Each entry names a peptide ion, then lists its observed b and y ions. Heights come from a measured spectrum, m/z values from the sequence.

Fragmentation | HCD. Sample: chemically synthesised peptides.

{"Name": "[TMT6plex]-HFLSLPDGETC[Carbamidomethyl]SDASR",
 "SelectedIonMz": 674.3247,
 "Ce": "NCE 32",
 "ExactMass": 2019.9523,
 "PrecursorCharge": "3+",
 "m_z": [175.119,257.652,262.151,314.194,333.188,348.142,357.710,367.229,398.666,414.252,448.215,514.298,520.292,535.247,597.738,613.324,627.382,654.280,695.278,714.414,796.325,827.498,925.368,982.389,1039.577,1097.416,1194.469,1225.641,1307.553,1394.585],
 "h": [32,11,5,17,27,3,45,36,4,4,6,44,3,26,69,3,35,4,37,100,50,51,10,57,3,44,84,4,3,3],
 "assignment": ["y1","b2 2+","y2","b3 2+","y3","y6 2+","b4 2+","b1","y7 2+","b5 2+","y4","b2","b7 2+","y5","y11 2+","b9 2+","b3","y12 2+","y6","b4","y7","b5","y8","y9","b7","y10","y11","b9","y12","y13"]}

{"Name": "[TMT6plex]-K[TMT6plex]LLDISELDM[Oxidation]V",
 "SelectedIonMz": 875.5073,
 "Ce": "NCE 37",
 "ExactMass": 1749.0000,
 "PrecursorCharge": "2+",
 "m_z": [265.122,380.149,493.233,521.357,564.873,587.428,629.395,685.937,700.512,743.450,813.596,816.968,928.623,1041.707,1128.739,1257.782,1370.866,1485.893],
 "h": [12,6,1,18,25,12,66,20,6,100,5,4,31,6,6,14,2,4],
 "assignment": ["y2","y3","y4","b5 2+","b6 2+","b1","b7 2+","b8 2+","b2","b9 2+","b3","b10 2+","b4","b5","b6","b7","b8","b9"]}

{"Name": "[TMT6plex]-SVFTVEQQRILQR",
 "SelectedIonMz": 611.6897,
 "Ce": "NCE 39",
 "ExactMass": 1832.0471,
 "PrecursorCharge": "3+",
 "m_z": [175.119,303.178,317.202,343.227,407.256,416.271,471.286,529.346,535.807,563.339,585.341,635.865,652.862,664.387,709.404,758.933,763.455,765.946,829.975,892.498,1020.556,1070.607,1148.615,1169.675,1270.723],
 "h": [91,18,42,2,2,100,23,32,2,86,4,7,29,91,21,7,27,6,14,24,8,4,3,2,3],
 "assignment": ["y1","y2","b1","y5 2+","y6 2+","b2","y7 2+","y4","y8 2+","b3","y9 2+","y10 2+","b9 2+","b4","b10 2+","y12 2+","b5","b11 2+","b12 2+","b6","b7","y8","b8","y9","y10"]}

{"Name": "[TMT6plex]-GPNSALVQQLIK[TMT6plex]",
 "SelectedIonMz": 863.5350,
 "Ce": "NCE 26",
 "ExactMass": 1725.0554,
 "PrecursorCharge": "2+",
 "m_z": [287.192,376.276,489.360,498.287,585.319,602.444,656.357,720.443,730.502,769.441,858.561,868.509,957.629,996.568,1070.714,1124.626,1141.751,1228.783,1237.710,1350.794,1439.878],
 "h": [20,100,35,10,14,22,21,16,19,34,39,47,26,20,17,18,10,7,24,44,10],
 "assignment": ["b1","y1","y2","b3","b4","y3","b5","y11 2+","y4","b6","y5","b7","y6","b8","y7","b9","y8","y9","b10","b11","y11"]}

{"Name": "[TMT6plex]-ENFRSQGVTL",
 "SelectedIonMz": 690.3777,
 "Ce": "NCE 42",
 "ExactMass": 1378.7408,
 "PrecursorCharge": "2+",
 "m_z": [132.102,233.150,359.213,432.232,473.256,496.262,511.275,524.772,574.307,620.324,624.830,776.425,863.457,907.500,1021.543,1048.537],
 "h": [33,100,73,17,100,31,23,97,37,76,24,7,26,19,54,27],
 "assignment": ["y1","y2","b1","b5 2+","b2","b6 2+","y9 2+","b7 2+","b8 2+","b3","b9 2+","b4","b5","y8","y9","b7"]}

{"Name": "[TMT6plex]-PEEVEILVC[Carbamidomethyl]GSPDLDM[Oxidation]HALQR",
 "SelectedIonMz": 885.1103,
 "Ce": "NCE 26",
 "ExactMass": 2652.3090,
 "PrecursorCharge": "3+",
 "m_z": [175.119,303.178,386.200,416.262,443.714,487.299,500.256,606.296,624.358,649.812,678.322,758.338,771.393,807.872,813.419,926.503,1039.587,1138.656,1176.077,1211.584,1240.106,1355.637,1442.740,1515.668],
 "h": [15,8,6,14,6,14,19,100,8,18,19,30,8,21,48,62,47,33,7,39,10,20,12,13],
 "assignment": ["y1","y2","y6 2+","y3","y7 2+","y4","y8 2+","y10 2+","y5","y11 2+","y12 2+","y13 2+","y6","y14 2+","b5","b6","b7","b8","b19 2+","y10","b20 2+","y12","b11","y13"]}

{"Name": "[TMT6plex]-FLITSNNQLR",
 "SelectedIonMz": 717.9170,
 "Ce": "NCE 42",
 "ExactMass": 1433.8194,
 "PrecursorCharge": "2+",
 "m_z": [175.119,288.203,377.239,416.262,490.323,603.407,644.347,704.454,731.379,791.486,832.427,905.529,945.511,1019.572,1058.595,1260.715],
 "h": [81,11,100,7,75,40,4,18,8,7,10,6,8,4,7,3],
 "assignment": ["y1","y2","b1","y3","b2","b3","y5","b4","y6","b5","y7","b6","y8","b7","y9","b9"]}

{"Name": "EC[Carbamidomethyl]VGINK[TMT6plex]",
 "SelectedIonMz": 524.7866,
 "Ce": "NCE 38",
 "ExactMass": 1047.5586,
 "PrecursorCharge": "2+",
 "m_z": [290.081,376.276,389.149,446.170,490.319,603.403,660.424,759.493],
 "h": [36,29,3,3,100,16,76,24],
 "assignment": ["b2","y1","b3","b4","y2","y3","y4","y5"]}

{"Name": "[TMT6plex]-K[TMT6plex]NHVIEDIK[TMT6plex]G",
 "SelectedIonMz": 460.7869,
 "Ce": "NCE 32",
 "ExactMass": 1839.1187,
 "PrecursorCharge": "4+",
 "m_z": [280.181,294.218,313.204,350.899,351.239,393.913,419.769,432.255,433.297,469.303,525.845,546.381,570.335,590.366,647.880,661.408,790.451,903.535],
 "h": [8,1,8,2,10,4,100,12,41,46,6,10,1,5,31,11,13,3],
 "assignment": ["b3 3+","b1 2+","b4 3+","b5 3+","b2 2+","b6 3+","b3 2+","b7 3+","y2","b4 2+","b5 2+","y3","y8 2+","b6 2+","b7 2+","y4","y5","y6"]}

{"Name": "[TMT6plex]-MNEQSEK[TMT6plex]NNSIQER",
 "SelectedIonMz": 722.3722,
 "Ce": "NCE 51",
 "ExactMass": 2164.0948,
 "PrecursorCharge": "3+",
 "m_z": [175.119,304.162,361.211,432.220,475.254,545.304,604.296,632.336,653.347,710.369,732.355,746.379,767.390,819.387,860.422,948.429],
 "h": [100,18,59,16,76,15,63,19,5,8,41,14,6,21,16,23],
 "assignment": ["y1","y2","b1","y3","b2","y4","b3","y5","b7 2+","b8 2+","b4","y6","b9 2+","b5","y7","b6"]}

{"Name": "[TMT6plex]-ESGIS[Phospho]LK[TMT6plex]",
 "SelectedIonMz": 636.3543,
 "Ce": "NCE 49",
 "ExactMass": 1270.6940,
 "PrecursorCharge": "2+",
 "m_z": [359.213,376.276,446.245,489.360,503.266,616.350],
 "h": [72,100,37,24,67,19],
 "assignment": ["b1","y1","b2","y2","b3","b4"]}

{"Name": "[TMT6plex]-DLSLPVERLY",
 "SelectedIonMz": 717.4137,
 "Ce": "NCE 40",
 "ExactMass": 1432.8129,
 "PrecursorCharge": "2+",
 "m_z": [182.081,295.165,345.197,451.266,458.281,545.313,570.335,580.309,626.877,658.397,679.377,755.450,776.430,854.518,889.514,976.546,983.561,1089.630],
 "h": [6,9,77,30,27,73,40,5,5,100,3,7,30,16,7,14,9,37],
 "assignment": ["y1","y2","b1","y3","b2","b3","b8 2+","y4","b9 2+","b4","y5","b5","y6","b6","y7","y8","b7","y9"]}

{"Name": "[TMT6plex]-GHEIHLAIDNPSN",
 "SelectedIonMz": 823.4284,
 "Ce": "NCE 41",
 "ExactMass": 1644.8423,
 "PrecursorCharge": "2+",
 "m_z": [133.061,220.093,287.192,317.146,424.251,458.764,494.282,553.293,608.338,665.359,666.377,803.436,916.520,987.557],
 "h": [4,12,9,24,26,33,25,96,6,4,100,31,8,6],
 "assignment": ["y1","y2","b1","y3","b2","b6 2+","b7 2+","b3","b9 2+","b10 2+","b4","b5","b6","b7"]}

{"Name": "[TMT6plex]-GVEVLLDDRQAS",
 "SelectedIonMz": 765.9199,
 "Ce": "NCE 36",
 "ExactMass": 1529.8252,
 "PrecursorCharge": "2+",
 "m_z": [106.050,177.087,287.192,305.146,386.260,461.247,515.303,576.274,613.851,614.371,677.880,691.301,713.399,727.455,804.385,840.539,917.469,955.566,1016.537,1070.593,1145.580,1244.648],
 "h": [3,3,29,4,27,62,56,100,20,62,6,5,7,39,5,14,6,29,7,11,5,2],
 "assignment": ["y1","y2","b1","y3","b2","y4","b3","y5","b9 2+","b4","b10 2+","y6","b11 2+","b5","y7","b6","y8","b7","y9","b8","y10","y11"]}